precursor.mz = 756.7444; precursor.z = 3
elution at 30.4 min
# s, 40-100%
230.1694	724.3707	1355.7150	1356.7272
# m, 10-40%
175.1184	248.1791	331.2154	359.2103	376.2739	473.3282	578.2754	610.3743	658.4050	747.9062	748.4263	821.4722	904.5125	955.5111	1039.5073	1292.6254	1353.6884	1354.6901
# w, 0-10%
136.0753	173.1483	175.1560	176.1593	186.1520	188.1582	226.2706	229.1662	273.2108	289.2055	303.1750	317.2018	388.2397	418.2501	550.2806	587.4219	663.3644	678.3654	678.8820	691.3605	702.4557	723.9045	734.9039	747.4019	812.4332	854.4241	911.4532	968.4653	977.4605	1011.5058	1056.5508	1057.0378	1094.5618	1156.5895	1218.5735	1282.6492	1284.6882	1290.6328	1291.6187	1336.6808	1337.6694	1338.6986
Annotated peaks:
m/z 175.1184: y1 +R
m/z 303.1750: y3 +AG
m/z 955.5111: y16++
m/z 359.2103: b1 +(tmt)-E
m/z 734.9039: b9++
m/z 911.4532: y9-NH3
m/z 331.2154: a1
m/z 230.1694: whole tag
Sequence: (tmt)-EPPK(tmt)EETAQLTGPEAGR, 90%
PTMs: a TMT 6/10/11-plex tag on the N-terminus and a TMT 6/10/11-plex tag on K4
Theoretical neutral mass: 2267.2163 Da
Error: -2.2 ppm
Share of listed intensity explained: 21%
Bonds covered: 4 of 16
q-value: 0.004
From protein: Protein PRRC2A (PRRC2A, P48634)
Position in protein: 884-900
Taxon: Homo sapiens
Measured neutral mass: 2267.211 Da

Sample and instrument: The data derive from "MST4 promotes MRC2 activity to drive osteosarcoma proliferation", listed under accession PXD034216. The analysed material came from Homo sapiens. The study examines how the kinase MST4 drives osteosarcoma cell proliferation. SaOS-2 osteosarcoma cells overexpressing MST4 were compared with empty-vector control cells (three dish replicates each) by TMT-labelled quantitative proteomics, with follow-up PRM validation and siRNA knockdown of candidate proteins. Recorded for this sample: strain: SaOS-2; material: osteosarcoma cells; tmt mix: MST4 overexpression and empty vector control, three replicates each. The digest was prepared with trypsin. Instrument = Orbitrap Fusion; fragmentation = HCD.